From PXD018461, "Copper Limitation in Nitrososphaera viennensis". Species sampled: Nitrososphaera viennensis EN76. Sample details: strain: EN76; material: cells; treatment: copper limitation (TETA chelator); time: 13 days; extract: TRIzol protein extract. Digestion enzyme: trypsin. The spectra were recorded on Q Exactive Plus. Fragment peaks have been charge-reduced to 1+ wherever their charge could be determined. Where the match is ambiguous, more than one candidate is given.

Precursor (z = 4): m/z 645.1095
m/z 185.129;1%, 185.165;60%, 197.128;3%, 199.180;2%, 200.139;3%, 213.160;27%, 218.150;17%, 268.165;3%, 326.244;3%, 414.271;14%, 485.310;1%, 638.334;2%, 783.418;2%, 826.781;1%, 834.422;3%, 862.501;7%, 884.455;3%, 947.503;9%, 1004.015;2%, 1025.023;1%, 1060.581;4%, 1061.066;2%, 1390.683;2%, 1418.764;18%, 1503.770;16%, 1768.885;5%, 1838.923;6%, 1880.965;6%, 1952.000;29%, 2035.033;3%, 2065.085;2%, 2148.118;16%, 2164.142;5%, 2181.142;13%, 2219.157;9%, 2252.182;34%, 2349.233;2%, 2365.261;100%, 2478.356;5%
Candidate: VILASHLGRPDGRDIDYTLAPVAK
Confidence: 90%
Molecular formula: C115H189N33O34
Theoretical neutral mass: 2576.4075 Da
Explained intensity: 71%
Bond coverage: 9 of 23
Protein: Phosphoglycerate kinase (pgk, A0A060HG26)
Protein positions: 57-80
Taxon: Nitrososphaera viennensis
Neutral mass: 2576.409 Da
Stretches of unproven order: S5-D11, G12-D16, Y17-L19, P21-V22, A23-K24
Peak labels: int. LA = 185.13; a2+ = 185.17; int. PV = 197.13; y2-H2O+ = 200.14; b2+ = 213.16; y2+ = 218.15; int. APV = 268.17; b3+ = 326.24; y4+ = 414.27; y5+ = 485.31; y23+++ = 826.78; y8+ = 862.50; y13+ = 1418.76; b20+ = 2164.14; y20+ = 2181.14; y21+ = 2252.18; y22+ = 2365.26; y23+ = 2478.36